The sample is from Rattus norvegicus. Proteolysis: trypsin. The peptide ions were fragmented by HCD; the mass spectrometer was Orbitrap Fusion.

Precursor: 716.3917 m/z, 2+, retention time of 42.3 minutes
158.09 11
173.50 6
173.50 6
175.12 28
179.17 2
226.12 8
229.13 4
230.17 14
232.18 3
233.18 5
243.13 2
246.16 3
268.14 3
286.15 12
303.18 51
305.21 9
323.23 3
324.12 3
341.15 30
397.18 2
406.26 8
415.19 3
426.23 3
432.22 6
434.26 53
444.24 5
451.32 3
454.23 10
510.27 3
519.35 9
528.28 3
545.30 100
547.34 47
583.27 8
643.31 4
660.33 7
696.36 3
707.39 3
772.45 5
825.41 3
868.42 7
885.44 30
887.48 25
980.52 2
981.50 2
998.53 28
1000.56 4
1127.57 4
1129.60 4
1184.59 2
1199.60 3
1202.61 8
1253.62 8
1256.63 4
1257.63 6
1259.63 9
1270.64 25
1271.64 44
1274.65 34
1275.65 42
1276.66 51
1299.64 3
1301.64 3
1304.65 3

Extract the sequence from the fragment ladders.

At charge 2+, a precursor m/z of 716.3917 gives a neutral mass of 1430.769 Da.

y series, C-terminal residue first, counted from water plus a proton (19.018):
y1 175.12: +156.10 = R
y2 246.16: +71.04 = A
y3 303.18: +57.02 = G
y4 432.22: +129.04 = E
y5 545.30: +113.08 = L/I
y6 660.33: +115.03 = D
y8 885.44: +225.11 = possibly P + Q
y9 998.53: +113.09 = L/I
What remains between the final y ion and the whole peptide (MH+)? 433.25 = E with the terminal +304.21

b ladder as read from the N-terminus, with a proton (1.007) as the base:
b1 434.26: +433.25 = E with the terminal +304.21
b2 547.34: +113.08 = L/I
b4 772.45: +225.11 = possibly P + Q
b5 887.48: +115.03 = D
b6 1000.56: +113.08 = L/I
b7 1129.60: +129.04 = E
MH+ less water exceeds the last b ion by 284.17, corresponding to possibly Q + R

Reading, N- to C-terminus: [TMTpro]-EL{225.11}DLEGAR (unresolved stretches are given as masses). L is written for L/I.

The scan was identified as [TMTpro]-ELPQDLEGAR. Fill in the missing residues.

Gap 225.11 -> PQ (225.111)
Its calculated mass is 1430.769 Da, and the precursor gives 1430.769.

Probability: 99%
What each peak is: 545.30 = y(5); 434.26 = b(1); 303.18 = y(3); 547.34 = b(2); 341.15 = int PQD; 885.44 = y(8); 175.12 = y(1); 998.53 = y(9); 887.48 = b(5); 286.15 = y(3)-NH3; 158.09 = y(1)-NH3; 454.23 = int LPQD; 519.35 = a(2); 305.21 = whole tag; 226.12 = int PQ; 583.27 = int PQDLE; 406.26 = a(1); 868.42 = y(8)-NH3; 660.33 = y(6); 432.22 = y(4); 772.45 = b(4); 229.13 = y(2)-NH3; 643.31 = y(6)-NH3; 1129.60 = b(7); 1000.56 = b(6); 528.28 = y(5)-NH3; 707.39 = prec-H2O++; 415.19 = y(4)-NH3; 246.16 = y(2); 243.13 = int LE; 980.52 = y(9)-H2O; 981.50 = y(9)-NH3